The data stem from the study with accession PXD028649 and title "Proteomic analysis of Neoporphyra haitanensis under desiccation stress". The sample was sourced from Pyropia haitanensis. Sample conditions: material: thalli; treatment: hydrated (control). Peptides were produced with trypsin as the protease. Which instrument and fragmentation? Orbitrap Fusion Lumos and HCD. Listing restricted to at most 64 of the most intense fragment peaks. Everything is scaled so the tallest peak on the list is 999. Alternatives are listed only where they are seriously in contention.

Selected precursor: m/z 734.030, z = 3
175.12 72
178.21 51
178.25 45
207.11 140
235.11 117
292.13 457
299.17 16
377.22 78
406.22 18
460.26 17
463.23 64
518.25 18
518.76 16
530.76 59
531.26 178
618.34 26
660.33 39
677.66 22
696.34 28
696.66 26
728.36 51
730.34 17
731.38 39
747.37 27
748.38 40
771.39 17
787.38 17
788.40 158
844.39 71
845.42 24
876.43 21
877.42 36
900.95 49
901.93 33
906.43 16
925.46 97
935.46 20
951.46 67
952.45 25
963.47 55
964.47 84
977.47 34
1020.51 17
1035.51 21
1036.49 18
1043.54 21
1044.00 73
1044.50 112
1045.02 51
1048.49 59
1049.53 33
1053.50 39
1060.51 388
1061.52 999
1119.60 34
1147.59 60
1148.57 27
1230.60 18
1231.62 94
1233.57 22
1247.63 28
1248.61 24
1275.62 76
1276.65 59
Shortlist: {"IGQTLNDAAAAVQHGAAELGDR with a sodium ion in place of a proton (+21.982 Da) (unlocalised)": "90%"}
Precursor neutral mass: 2199.068 Da
Peak identities: 175.12 y(1), 299.17 b(3), 463.23 y(9)^2, 518.25 y(10)-H2O^2, 660.33 y(6), 696.34 y(21)^3, 728.36 prec-NH3^3, 731.38 y(7), 787.38 y(16)^2, 788.40 y(8), 844.39 y(17)^2, 900.95 y(18)^2, 906.43 b(9), 925.46 y(9), 951.46 y(19)^2, 977.47 b(10), 1020.51 a(11), 1035.51 y(10)-H2O, 1036.49 y(10)-NH3, 1044.00 y(21)^2, 1044.50 y(21)^2 M+1, 1048.49 b(11), 1053.50 y(10), 1147.59 b(12), 1275.62 b(13), 1276.65 y(13)-H2O